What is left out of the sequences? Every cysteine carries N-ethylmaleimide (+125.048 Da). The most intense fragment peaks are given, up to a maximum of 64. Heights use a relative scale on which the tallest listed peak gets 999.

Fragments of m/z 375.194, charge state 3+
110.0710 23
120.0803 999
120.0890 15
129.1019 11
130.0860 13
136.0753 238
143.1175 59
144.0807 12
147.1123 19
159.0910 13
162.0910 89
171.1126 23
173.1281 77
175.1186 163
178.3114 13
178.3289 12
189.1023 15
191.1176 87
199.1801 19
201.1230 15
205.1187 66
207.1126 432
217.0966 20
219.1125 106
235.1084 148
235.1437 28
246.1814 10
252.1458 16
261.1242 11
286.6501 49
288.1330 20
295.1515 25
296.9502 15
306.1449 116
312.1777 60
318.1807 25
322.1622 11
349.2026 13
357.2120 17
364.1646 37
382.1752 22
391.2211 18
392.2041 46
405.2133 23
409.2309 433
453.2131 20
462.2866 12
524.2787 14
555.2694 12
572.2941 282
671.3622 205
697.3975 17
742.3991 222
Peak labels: 175.1186 = y1 +R | 312.1777 = y2 +H | 409.2309 = y3 +P | 205.1187 = y3^2 | 572.2941 = y4 +Y | 286.6501 = y4^2 | 671.3622 = y5 +V | 742.3991 = y6 +A | 235.1084 = b2 +FS | 382.1752 = b3 +F | 453.2131 = b4 +A | 295.1515 = y2-NH3 | 391.2211 = y3-H2O | 392.2041 = y3-NH3 | 555.2694 = y4-NH3 | 217.0966 = b2-H2O | 364.1646 = b3-H2O | 207.1126 = a2 | 143.1175 = AV-CO internal | 171.1126 = AV internal | 191.1176 = FA-CO internal | 219.1125 = FA internal | 261.1242 = YP internal | 288.1330 = SFA-H2O internal | 306.1449 = SFA internal | 318.1807 = FAV internal | 405.2133 = SFAV internal | 110.0710 = imm(H) | 120.0803 = imm(F) | 136.0753 = imm(Y)
Peptide candidates:
* FSFAVYPHR (confidence 0.99)
PTMs: none; Share of listed intensity explained: 89%; Bond coverage: 7 of 8; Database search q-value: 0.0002

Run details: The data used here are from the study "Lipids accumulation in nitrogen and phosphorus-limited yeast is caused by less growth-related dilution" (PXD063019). Organisms in this study: Yarrowia lipolytica and Rhodotorula toruloides. Experimental condition: strain: IFO0880; material: cells; method: label-free data-dependent acquisition, Orbitrap Fusion Lumos. Protein digestion was performed with trypsin. Fragmentation by HCD.